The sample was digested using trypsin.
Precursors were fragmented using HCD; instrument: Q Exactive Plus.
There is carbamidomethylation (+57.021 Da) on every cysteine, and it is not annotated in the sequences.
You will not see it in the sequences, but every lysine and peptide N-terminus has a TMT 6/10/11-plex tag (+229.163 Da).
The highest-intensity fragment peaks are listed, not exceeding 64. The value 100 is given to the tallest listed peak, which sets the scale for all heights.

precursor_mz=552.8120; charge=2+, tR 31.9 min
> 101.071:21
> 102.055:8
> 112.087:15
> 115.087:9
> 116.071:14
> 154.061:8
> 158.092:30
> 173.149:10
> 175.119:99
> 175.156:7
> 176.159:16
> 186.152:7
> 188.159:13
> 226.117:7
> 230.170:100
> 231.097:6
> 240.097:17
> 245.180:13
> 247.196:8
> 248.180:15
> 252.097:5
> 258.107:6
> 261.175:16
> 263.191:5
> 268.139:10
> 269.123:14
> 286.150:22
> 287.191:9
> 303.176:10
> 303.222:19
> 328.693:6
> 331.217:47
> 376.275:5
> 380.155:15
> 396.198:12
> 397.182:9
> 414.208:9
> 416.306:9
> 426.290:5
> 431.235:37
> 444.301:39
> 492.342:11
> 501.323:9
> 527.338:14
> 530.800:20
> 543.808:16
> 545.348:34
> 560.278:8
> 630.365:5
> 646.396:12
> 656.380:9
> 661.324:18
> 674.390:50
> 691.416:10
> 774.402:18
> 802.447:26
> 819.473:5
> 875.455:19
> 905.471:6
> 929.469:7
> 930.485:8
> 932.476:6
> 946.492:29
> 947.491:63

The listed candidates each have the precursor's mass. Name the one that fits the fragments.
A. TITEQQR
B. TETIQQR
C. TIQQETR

Answer: A, TITEQQR.

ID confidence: highly likely
Annotated peaks: {"175.119": "y1 +R", "303.176": "y2 +Q", "431.235": "y3 +Q", "560.278": "y4 +E", "661.324": "y5 +T", "774.402": "y6 +I", "331.217": "b1 +T", "444.301": "b2 +I", "545.348": "b3 +T", "674.390": "b4 +E", "802.447": "b5 +Q", "158.092": "y1-NH3", "286.150": "y2-NH3", "414.208": "y3-NH3", "426.290": "b2-H2O", "527.338": "b3-H2O", "656.380": "b4-H2O", "303.222": "a1", "416.306": "a2", "646.396": "a4", "543.808": "parent-H2O^2", "231.097": "internal TE", "240.097": "internal EQ-H2O", "258.107": "internal EQ", "101.071": "imm. Q", "102.055": "imm. E", "112.087": "imm. R-NH3", "230.170": "intact tag"}